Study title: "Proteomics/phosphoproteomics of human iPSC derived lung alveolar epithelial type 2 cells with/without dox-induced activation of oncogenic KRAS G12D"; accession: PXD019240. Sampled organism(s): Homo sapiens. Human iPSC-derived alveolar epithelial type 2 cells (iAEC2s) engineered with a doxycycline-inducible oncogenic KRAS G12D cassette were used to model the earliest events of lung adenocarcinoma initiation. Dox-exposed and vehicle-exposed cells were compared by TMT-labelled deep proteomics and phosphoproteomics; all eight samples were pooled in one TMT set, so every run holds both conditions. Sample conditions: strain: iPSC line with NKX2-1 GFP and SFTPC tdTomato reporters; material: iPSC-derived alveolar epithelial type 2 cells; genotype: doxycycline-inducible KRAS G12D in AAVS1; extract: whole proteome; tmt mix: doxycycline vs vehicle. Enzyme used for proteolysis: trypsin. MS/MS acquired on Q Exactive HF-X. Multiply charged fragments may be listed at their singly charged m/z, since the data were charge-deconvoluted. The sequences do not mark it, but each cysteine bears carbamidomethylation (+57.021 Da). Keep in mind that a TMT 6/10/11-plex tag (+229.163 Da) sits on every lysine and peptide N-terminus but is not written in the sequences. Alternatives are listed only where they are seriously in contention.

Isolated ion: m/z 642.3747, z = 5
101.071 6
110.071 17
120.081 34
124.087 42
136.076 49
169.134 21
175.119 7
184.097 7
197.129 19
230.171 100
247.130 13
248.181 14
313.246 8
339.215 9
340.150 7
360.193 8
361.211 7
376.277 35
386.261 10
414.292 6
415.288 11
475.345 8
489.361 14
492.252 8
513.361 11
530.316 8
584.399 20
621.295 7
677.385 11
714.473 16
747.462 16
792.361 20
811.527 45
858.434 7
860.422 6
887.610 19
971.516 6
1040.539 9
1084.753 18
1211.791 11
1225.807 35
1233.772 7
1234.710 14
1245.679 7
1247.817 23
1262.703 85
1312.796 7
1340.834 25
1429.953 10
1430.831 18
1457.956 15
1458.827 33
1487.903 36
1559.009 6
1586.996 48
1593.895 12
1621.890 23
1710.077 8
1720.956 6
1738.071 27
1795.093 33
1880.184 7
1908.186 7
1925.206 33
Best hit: MMENGIKPVYVFDGKPPQLK
Confidence: 99%
Competing matches: n/a
Modified residues: only the fixed ones
Molecular formula: C137[13C]16H247N29[15N]4O36S2
Backbone bonds with an ion: 14 of 19
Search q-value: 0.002
Protein: Flap endonuclease 1 (FEN1, P39748)
Taxon: Homo sapiens
Order not fixed by the main ion series: N4-G5, I6-K7, P8-V9, G14-K15, P17-Q18
Ions assigned: Imm-Q (101.071); Imm-F (120.081); Imm-Y (136.076); int. PV-CO (169.134); int. PV (197.129); whole tag (230.171); int. PVY (360.193); b1+ (361.211); y1+ (376.277); int. GK (415.288); y2+ (489.361); b2+ (492.252); int. DGK (530.316); b3+ (621.295); int. FDGK (677.385); y4+ (714.473); b5+ (792.361); y5+ (811.527); y7+ (1225.807); a7+ (1234.710); b7-NH3+ (1245.679); b7+ (1262.703); y8+ (1340.834); a9+ (1430.831); b9+ (1458.827); y9+ (1487.903); a10+ (1593.895); b10+ (1621.890); b11+ (1720.956)